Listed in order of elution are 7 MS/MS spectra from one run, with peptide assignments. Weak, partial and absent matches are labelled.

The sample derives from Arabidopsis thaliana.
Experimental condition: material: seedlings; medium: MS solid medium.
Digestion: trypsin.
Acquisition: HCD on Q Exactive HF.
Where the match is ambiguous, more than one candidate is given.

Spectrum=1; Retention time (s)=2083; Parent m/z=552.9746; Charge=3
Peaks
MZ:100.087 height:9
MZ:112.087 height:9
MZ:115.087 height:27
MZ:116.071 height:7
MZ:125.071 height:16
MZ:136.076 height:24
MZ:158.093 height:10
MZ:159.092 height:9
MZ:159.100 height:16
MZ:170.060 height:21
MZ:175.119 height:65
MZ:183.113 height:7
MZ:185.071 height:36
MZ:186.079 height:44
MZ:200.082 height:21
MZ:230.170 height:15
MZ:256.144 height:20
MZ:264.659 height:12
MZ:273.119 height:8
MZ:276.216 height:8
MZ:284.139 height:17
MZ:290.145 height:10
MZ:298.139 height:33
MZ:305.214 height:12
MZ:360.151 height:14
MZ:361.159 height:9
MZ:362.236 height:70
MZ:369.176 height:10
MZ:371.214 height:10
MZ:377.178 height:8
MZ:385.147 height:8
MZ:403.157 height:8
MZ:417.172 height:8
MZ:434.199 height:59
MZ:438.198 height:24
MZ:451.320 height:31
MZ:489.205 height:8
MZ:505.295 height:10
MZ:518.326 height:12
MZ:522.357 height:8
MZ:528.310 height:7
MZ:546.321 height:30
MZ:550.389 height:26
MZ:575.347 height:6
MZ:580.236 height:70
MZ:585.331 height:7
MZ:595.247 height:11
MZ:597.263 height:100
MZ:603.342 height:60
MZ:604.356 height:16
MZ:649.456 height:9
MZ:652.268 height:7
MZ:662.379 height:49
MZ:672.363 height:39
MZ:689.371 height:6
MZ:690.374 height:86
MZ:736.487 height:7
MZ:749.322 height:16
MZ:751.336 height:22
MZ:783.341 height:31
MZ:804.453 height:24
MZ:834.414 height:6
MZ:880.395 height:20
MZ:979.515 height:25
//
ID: [+304.2071]-EAVDDTAGAAK[+304.2071] via the M+1 peak
Est. probability: 0.45
Lower-ranked matches: [+304.2071]-PGSGSGSESRK[+304.2071] [0.25]
The evidence is split between these peptides.
Precursor neutral mass: 1655.902 Da (M+1 peak)
Ions assigned, taking the likeliest candidate:
451.320 → y(1) +K[+304.2071]
522.357 → y(2) +A
505.295 → b(2) +[+304.2071]-EA
604.356 → b(3) +V
834.414 → b(5) +DD
305.214 → whole tag

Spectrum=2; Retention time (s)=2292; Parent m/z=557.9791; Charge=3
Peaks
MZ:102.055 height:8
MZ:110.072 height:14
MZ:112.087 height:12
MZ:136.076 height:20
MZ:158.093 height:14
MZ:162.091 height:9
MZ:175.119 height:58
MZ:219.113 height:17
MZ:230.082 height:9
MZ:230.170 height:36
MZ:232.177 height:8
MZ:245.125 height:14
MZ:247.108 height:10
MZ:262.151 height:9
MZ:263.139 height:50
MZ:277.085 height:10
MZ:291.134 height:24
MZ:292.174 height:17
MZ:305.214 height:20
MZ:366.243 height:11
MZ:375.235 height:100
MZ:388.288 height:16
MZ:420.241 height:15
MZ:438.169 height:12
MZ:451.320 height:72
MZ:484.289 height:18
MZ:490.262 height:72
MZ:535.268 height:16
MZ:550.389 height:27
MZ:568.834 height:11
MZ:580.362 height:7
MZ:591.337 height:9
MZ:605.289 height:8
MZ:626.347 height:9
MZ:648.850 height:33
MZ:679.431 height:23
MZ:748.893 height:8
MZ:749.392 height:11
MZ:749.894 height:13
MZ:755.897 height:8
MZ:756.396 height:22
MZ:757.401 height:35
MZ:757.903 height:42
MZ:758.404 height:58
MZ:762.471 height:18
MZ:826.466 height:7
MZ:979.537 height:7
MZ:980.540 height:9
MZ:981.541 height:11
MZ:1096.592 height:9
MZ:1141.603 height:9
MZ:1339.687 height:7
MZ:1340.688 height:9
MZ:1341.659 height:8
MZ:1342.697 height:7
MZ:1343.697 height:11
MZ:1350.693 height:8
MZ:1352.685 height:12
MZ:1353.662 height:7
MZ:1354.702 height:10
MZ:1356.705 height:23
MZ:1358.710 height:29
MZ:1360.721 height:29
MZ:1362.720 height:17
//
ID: [+304.2071]-DDK[+304.2071]VDDLSR via the M+1 peak
Est. probability: 0.99
Mods: a TMTpro tag on the N-terminus and a TMTpro tag on K3 | Bond coverage: 8 of 8 | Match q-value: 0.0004 | Precursor neutral mass: 1670.915 Da (M+1 peak) | Residues the ladder does not order: none
Ions assigned:
175.119 → y(1) +R
262.151 → y(2) +S
375.235 → y(3) +L
490.262 → y(4) +D
605.289 → y(5) +D
568.834 → y(7)++ +K[+304.2071]V
626.347 → y(8)++ +D
420.241 → b(1) +[+304.2071]-D
535.268 → b(2) +D
484.289 → b(3)++ +K[+304.2071]
591.337 → b(5)++ +VD
648.850 → b(6)++ +D
158.093 → y(1)-NH3
245.125 → y(2)-NH3
112.087 → imm(R-NH3)
305.214 → whole tag

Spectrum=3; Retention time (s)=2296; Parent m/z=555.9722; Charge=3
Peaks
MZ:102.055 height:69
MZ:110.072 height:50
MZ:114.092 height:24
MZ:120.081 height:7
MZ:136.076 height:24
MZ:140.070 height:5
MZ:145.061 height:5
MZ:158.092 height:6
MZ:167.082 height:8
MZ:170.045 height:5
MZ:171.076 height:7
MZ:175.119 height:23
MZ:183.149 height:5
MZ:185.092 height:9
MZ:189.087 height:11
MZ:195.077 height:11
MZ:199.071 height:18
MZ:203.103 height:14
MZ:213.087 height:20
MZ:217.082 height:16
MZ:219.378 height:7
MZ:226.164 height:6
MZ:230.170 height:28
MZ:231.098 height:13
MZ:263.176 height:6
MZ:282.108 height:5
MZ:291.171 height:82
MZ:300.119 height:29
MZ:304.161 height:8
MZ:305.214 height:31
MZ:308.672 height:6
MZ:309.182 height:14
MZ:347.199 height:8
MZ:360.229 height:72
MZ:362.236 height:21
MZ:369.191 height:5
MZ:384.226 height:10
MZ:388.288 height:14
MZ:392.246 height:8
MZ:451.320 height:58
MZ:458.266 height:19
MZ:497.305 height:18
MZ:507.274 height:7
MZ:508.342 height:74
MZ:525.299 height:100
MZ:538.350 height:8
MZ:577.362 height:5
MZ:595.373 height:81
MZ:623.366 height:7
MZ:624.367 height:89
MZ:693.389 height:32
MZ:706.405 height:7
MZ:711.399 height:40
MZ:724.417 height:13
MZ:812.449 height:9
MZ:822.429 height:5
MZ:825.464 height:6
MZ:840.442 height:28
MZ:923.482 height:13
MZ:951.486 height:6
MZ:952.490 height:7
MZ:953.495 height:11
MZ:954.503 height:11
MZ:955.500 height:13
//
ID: [+304.2071]-GYVSETESGK[+304.2071] via the M+1 peak
Est. probability: 0.99
Mods: a TMTpro tag on the N-terminus and a TMTpro tag on K10 | Bond coverage: 9 of 9 | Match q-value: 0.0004 | Precursor neutral mass: 1664.895 Da (M+1 peak) | Residues the ladder does not order: none
Ions assigned:
451.320 → y(1) +K[+304.2071]
226.164 → y(1)++
508.342 → y(2) +G
595.373 → y(3) +S
724.417 → y(4) +E
825.464 → y(5) +T
954.503 → y(6) +E
362.236 → b(1) +[+304.2071]-G
525.299 → b(2) +Y
624.367 → b(3) +V
711.399 → b(4) +S
840.442 → b(5) +E
577.362 → y(3)-H2O
706.405 → y(4)-H2O
693.389 → b(4)-H2O
822.429 → b(5)-H2O
923.482 → b(6)-H2O
497.305 → a(2)
812.449 → a(5)
145.061 → int(SG)
189.087 → int(SE-CO)
199.071 → int(SE-H2O)
203.103 → int(ET-CO)
213.087 → int(ET-H2O)
217.082 → int(SE)
231.098 → int(ET)
102.055 → imm(E)
136.076 → imm(Y)
305.214 → whole tag
955.500 → y(6) iso1

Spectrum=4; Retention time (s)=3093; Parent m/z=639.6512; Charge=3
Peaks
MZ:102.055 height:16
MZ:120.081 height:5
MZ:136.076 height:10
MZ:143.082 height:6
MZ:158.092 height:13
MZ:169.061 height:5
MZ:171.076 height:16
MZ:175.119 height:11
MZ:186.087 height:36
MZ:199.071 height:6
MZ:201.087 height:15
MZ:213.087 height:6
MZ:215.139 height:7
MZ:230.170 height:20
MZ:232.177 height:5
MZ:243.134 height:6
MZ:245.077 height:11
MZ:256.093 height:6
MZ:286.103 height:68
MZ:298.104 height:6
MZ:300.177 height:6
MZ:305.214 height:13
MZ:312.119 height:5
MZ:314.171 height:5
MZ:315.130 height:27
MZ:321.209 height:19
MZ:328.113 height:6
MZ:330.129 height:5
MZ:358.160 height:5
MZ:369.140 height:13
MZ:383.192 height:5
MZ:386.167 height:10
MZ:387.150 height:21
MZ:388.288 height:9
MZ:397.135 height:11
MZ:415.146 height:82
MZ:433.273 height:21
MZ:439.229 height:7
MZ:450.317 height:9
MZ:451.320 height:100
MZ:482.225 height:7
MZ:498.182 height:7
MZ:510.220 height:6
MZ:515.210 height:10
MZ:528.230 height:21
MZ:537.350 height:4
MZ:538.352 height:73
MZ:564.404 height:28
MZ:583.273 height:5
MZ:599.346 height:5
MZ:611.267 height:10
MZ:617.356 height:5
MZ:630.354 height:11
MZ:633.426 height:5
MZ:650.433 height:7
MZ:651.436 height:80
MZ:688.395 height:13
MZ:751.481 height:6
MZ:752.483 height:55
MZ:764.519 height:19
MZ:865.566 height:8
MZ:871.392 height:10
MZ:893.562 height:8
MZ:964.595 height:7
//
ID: [+304.2071]-QPSAIEN[+0.9840]GPYDYTR via the M+1 peak
Est. probability: 0.45
Precursor neutral mass: 1915.932 Da (M+1 peak)
Ions assigned:
175.119 → y(1) +R
439.229 → y(3) +YT
871.392 → y(7)
433.273 → b(1) +[+304.2071]-Q
617.356 → b(3) +PS
688.395 → b(4) +A
158.092 → y(1)-NH3
599.346 → b(3)-H2O
102.055 → imm(E)
136.076 → imm(Y)
305.214 → whole tag

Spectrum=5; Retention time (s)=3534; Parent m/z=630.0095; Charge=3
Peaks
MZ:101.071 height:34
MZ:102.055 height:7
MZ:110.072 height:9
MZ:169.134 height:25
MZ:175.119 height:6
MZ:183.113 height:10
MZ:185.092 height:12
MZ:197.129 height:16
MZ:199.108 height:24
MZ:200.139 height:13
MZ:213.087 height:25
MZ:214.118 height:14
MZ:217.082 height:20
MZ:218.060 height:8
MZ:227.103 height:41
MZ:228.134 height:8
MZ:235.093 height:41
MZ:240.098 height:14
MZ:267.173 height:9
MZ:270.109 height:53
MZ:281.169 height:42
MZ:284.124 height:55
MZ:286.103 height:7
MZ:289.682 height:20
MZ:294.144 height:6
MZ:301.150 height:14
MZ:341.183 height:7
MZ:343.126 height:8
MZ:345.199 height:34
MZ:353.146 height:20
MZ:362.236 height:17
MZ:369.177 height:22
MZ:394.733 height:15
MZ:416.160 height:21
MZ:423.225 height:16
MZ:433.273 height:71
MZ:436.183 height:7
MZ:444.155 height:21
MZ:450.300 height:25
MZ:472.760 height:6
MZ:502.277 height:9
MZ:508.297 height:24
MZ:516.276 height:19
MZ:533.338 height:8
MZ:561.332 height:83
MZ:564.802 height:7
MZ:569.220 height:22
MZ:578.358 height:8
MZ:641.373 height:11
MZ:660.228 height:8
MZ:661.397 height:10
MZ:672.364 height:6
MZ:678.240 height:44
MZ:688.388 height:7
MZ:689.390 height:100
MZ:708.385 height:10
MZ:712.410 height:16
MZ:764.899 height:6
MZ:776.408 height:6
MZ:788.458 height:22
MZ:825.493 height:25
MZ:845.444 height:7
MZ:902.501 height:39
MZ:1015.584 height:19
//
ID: [+304.2071]-STSQHVSPITGEILN via the M+1 peak
Est. probability: 0.55
Precursor neutral mass: 1887.007 Da (M+1 peak)
Ions assigned:
708.385 → b(4)
845.444 → b(5) +H
423.225 → b(5)++
472.760 → b(6)++ +V
516.276 → b(7)++ +S
564.802 → b(8)++ +P
764.899 → b(12)++
228.134 → y(2)-H2O
101.071 → imm(Q)
102.055 → imm(E)
110.072 → imm(H)

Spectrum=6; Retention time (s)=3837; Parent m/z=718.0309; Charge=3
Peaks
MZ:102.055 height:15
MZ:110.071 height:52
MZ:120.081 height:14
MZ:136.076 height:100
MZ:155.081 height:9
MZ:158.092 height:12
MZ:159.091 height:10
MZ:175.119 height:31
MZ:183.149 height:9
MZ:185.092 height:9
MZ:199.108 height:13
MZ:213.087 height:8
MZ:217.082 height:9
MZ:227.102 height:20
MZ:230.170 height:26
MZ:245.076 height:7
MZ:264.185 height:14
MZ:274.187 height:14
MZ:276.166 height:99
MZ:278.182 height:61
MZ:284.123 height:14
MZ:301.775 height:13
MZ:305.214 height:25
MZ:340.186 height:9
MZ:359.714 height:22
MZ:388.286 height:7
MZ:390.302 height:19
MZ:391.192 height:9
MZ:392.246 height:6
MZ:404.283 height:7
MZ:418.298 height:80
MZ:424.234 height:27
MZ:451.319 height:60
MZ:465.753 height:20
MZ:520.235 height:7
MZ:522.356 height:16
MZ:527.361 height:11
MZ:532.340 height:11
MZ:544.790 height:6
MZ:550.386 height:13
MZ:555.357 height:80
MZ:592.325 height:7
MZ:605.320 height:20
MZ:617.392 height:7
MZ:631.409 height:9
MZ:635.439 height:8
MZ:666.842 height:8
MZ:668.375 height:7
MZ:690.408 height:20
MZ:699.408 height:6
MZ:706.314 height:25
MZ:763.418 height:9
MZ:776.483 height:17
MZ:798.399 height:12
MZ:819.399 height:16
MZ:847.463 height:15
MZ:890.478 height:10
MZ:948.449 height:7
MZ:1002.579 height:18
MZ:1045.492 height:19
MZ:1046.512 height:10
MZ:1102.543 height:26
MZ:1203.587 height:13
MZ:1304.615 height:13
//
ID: [+304.2071]-IHYETTGPEIWEDTR via the M+1 peak
Est. probability: 0.99
Mods: a TMTpro tag on the N-terminus | Bond coverage: 12 of 14 | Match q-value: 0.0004 | Precursor neutral mass: 2151.071 Da (M+1 peak) | Residues the ladder does not order: T5-G7
Ions assigned:
175.119 → y(1) +R
276.166 → y(2) +T
391.192 → y(3) +D
520.235 → y(4) +E
706.314 → y(5) +W
819.399 → y(6) +I
948.449 → y(7) +E
1045.492 → y(8) +P
1304.615 → y(11) +TTG
418.298 → b(1) +[+304.2071]-I
555.357 → b(2) +H
278.182 → b(2)++
359.714 → b(3)++ +Y
847.463 → b(4) +E
424.234 → b(4)++
666.842 → b(9)++
158.092 → y(1)-NH3
465.753 → b(5)-H2O++
544.790 → b(7)-H2O++
390.302 → a(1)
527.361 → a(2)
155.081 → int(GP)
199.108 → int(PE-CO)
217.082 → int(DT)
227.102 → int(PE)
245.076 → int(ED)
284.123 → int(GPE)
340.186 → int(PEI)
102.055 → imm(E)
110.071 → imm(H)
136.076 → imm(Y)
159.091 → imm(W)
305.214 → whole tag

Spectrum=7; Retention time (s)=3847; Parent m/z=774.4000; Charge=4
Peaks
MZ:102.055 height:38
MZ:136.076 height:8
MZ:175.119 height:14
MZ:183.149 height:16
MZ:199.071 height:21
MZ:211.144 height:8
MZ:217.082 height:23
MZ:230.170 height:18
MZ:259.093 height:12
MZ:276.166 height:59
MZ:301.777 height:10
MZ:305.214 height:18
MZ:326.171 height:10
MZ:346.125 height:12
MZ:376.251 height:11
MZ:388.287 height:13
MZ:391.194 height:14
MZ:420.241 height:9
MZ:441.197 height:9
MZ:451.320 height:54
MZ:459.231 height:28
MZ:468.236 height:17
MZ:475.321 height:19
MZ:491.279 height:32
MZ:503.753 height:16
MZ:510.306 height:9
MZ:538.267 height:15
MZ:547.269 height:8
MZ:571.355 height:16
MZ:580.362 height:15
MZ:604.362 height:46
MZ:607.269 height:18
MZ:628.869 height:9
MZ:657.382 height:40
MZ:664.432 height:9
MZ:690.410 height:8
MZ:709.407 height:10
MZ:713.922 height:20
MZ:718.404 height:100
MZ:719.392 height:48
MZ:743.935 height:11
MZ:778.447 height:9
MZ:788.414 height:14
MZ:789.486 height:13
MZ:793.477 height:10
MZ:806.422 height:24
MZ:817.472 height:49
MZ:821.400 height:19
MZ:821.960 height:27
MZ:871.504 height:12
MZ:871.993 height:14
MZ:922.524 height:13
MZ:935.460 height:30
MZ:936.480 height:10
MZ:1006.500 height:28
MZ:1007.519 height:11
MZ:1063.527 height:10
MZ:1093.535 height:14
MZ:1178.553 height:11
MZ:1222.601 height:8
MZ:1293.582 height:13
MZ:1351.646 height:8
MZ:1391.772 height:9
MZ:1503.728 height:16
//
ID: [+304.2071]-GIEDSEASEEVSEIGDK[+304.2071]EEK[+304.2071] via the M+2 peak
Est. probability: 0.90
Mods: a TMTpro tag on the N-terminus, a TMTpro tag on K17 and a TMTpro tag on K20 | Bond coverage: 17 of 19 | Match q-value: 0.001 | Precursor neutral mass: 3093.571 Da (M+2 peak) | Residues the ladder does not order: G1-I2
Ions assigned:
451.320 → y(1) +K[+304.2071]
580.362 → y(2) +E
709.407 → y(3) +E
571.355 → y(4)++ +K[+304.2071]
628.869 → y(5)++ +D
657.382 → y(6)++ +G
713.922 → y(7)++ +I
778.447 → y(8)++ +E
821.960 → y(9)++ +S
871.504 → y(10)++ +V
475.321 → b(2) +[+304.2071]-GI
604.362 → b(3) +E
719.392 → b(4) +D
806.422 → b(5) +S
935.460 → b(6) +E
1006.500 → b(7) +A
1093.535 → b(8) +S
788.414 → b(5)-H2O
346.125 → int(SEE)
102.055 → imm(E)
305.214 → whole tag